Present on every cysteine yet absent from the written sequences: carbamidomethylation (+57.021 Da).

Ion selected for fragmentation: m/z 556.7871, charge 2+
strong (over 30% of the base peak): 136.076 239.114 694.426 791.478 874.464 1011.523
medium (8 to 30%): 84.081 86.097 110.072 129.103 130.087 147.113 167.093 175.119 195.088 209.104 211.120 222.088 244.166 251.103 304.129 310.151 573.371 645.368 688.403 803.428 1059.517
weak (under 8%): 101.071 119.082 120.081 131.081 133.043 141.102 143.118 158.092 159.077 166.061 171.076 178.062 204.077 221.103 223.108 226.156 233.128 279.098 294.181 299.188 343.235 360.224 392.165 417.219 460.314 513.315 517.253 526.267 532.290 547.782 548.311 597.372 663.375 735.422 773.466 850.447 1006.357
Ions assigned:
- y1, 175.119
- y5, 573.371
- y6, 688.403
- y7, 803.428
- y8, 874.464
- y9, 1011.523
- b2, 239.114
- b3, 310.151
- y1-NH3, 158.092
- b2-H2O, 221.103
- a2, 211.120
- parent-H2O++, 547.782
- imm. L/I, 86.097
- imm. H, 110.072
Interpretation: THADDSVLVR (0.99)
Formula: C46H77N15O17; Mass error: -2.3 ppm; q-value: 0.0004; Protein: pH-response transcription factor pacC/RIM101 (BJF96_g4409, A0A2J8DG27); Taxon: Verticillium dahliae; Measured neutral mass: 1111.560 Da; Order taken from the database: S6-V9

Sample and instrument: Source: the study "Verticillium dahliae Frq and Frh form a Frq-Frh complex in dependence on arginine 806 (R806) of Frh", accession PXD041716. The sample was sourced from Verticillium dahliae JR2. Sample conditions: strain: JR2; material: mycelium; medium: simulated xylem medium; time: 2 days; extract: GFP pull-down eluate. The peptides come from proteins digested with trypsin. Which instrument? Q Exactive HF. Fragment m/z values are singly charged equivalents where a charge could be assigned, and as recorded otherwise.